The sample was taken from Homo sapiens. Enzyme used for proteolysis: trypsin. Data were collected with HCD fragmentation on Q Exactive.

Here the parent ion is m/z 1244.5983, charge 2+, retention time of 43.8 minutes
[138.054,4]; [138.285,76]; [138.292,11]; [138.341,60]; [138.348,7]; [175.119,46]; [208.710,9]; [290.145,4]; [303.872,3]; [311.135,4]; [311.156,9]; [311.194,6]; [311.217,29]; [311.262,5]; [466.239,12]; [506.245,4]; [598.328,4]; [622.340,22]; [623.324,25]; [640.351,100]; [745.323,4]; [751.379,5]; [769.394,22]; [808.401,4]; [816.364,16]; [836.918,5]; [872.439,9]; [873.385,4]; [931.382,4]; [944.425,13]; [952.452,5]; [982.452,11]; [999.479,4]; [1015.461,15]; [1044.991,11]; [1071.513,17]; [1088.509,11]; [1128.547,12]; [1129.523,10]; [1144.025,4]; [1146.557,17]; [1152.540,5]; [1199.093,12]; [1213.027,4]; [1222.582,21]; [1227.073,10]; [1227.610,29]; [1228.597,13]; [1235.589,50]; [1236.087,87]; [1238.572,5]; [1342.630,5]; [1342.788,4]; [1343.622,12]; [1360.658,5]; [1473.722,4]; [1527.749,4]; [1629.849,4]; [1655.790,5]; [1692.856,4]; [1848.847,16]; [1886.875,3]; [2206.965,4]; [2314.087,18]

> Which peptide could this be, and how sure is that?
ALQSGQC[+57.0215]AGAALDVFTEEPPRDR (secure, 99%)

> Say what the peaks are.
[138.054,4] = ?; [138.285,76] = ?; [138.292,11] = ?; [138.341,60] = ?; [138.348,7] = ?; [175.119,46] = y1; [208.710,9] = ?; [290.145,4] = y2; [303.872,3] = ?; [311.135,4] = ?; [311.156,9] = ?; [311.194,6] = ?; [311.217,29] = ?; [311.262,5] = ?; [466.239,12] = int PPRD; [506.245,4] = ?; [598.328,4] = ?; [622.340,22] = y5-H2O; [623.324,25] = y5-NH3; [640.351,100] = y5; [745.323,4] = b7; [751.379,5] = y6-H2O; [769.394,22] = y6; [808.401,4] = y14^2+; [816.364,16] = b8; [836.918,5] = y15^2+; [872.439,9] = y16^2+; [873.385,4] = b9; [931.382,4] = ?; [944.425,13] = b10; [952.452,5] = y17^2+; [982.452,11] = y8-NH3; [999.479,4] = y8; [1015.461,15] = b11; [1044.991,11] = y19^2+; [1071.513,17] = ?; [1088.509,11] = y20^2+; [1128.547,12] = b12; [1129.523,10] = y9-NH3; [1144.025,4] = y21-NH3^2+; [1146.557,17] = y9; [1152.540,5] = y21^2+; [1199.093,12] = ?; [1213.027,4] = ?; [1222.582,21] = ?; [1227.073,10] = ?; [1227.610,29] = y10-H2O; [1228.597,13] = y10-NH3; [1235.589,50] = precursor-H2O^2+; [1236.087,87] = precursor-NH3^2+; [1238.572,5] = ?; [1342.630,5] = b14; [1342.788,4] = ?; [1343.622,12] = y11-NH3; [1360.658,5] = y11; [1473.722,4] = y12; [1527.749,4] = y13-NH3; [1629.849,4] = ?; [1655.790,5] = y15-NH3; [1692.856,4] = ?; [1848.847,16] = b18; [1886.875,3] = y17-NH3; [2206.965,4] = ?; [2314.087,18] = b22

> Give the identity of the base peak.
The ion at m/z 640.351 is y5, corresponding to the last 5 residues (PPRDR), charge 1+.

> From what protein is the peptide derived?
D-3-phosphoglycerate dehydrogenase (PHGDH, O43175), residues 248 to 270.